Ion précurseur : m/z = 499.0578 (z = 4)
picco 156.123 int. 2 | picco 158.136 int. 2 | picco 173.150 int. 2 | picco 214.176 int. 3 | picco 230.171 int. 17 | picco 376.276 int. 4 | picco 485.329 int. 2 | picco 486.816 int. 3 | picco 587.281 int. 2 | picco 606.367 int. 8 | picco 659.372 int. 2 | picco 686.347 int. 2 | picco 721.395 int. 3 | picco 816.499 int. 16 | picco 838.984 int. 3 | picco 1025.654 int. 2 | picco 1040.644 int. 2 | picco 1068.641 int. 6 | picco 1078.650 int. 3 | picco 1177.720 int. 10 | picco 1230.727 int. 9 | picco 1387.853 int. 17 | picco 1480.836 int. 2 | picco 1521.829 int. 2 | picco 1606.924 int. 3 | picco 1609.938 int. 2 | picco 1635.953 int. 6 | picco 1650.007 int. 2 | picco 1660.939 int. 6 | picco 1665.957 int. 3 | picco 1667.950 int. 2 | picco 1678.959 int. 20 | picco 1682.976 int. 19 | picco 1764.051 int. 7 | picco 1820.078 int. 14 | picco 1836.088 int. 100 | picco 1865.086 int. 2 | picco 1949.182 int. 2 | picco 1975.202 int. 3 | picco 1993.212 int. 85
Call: (tmt)-NK(tmt)DVK(tmt)DTEK(tmt)
Chance of being right: 99%
Molecular formula: C76[13C]16H157N17[15N]4O26
Intensity explained: 42%
Cleavages seen: 6 of 8
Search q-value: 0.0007
From protein: Structural maintenance of chromosomes protein 4 (SMC4, Q9NTJ3)
Position in protein: 366-374
Order not fixed by the main ion series: K2-D3, T7-E8
Fragment annotation: 230.171 = whole tag | 376.276 = y1 | 606.367 = y3 | 721.395 = y4 | 816.499 = b3 | 1078.650 = y5 | 1177.720 = y6 | 1387.853 = b6 | 1650.007 = y8 | 1993.212 = precursor

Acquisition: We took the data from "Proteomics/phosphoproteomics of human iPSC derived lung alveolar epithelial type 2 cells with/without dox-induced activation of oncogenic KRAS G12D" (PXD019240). Material from Homo sapiens was analysed. Sample conditions: strain: iPSC line with NKX2-1 GFP and SFTPC tdTomato reporters; material: iPSC-derived alveolar epithelial type 2 cells; genotype: doxycycline-inducible KRAS G12D in AAVS1; extract: whole proteome; tmt mix: doxycycline vs vehicle. Protease: trypsin. Spectrometer: Q Exactive HF-X. Fragments with a clear isotope pattern were recalculated as singly charged ions.